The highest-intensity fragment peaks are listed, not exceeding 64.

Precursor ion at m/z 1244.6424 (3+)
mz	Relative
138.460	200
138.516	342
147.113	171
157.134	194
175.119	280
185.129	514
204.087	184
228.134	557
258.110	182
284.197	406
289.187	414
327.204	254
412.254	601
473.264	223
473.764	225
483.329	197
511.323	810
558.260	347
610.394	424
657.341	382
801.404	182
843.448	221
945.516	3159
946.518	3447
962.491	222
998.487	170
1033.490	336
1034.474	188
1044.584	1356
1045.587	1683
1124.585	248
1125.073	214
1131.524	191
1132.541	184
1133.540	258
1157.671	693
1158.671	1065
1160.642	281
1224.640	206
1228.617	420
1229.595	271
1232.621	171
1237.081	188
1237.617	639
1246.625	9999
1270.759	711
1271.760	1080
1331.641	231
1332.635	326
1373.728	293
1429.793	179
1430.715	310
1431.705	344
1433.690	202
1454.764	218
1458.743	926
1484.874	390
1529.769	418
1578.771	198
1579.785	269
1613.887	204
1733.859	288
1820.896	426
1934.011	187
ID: ALVQVVNC(+47.98)NGERVFDGELQEGGVLIVPQNFAVAAK, probability 0.35
Peak identities: 946.518 is y9+ M+1, 945.516 is y9+, 1045.587 is y10+ M+1, 1044.584 is y10+, 1271.760 is y12+ M+1, 511.323 is b5+, 1270.759 is y12+, 1157.671 is y11+, 412.254 is b4+, 185.129 is b2+, 610.394 is b6+, 289.187 is y3+, 284.197 is b3+, 657.341 is internal-PQNFAV, 1332.635 is b12+ M+1, 1430.715 is b13+, 327.204 is internal-VQV, 1331.641 is b12+, 473.764 is y9++ M+1, 473.264 is y9++, 483.329 is a5+, 157.134 is a2+, 147.113 is y1+

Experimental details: Experimental condition: material: tempeh; extract: SDS lysate, S-Trap tryptic peptides. The peptides result from digestion with trypsin. Mass spectrometer Orbitrap Exploris 480, fragmentation HCD.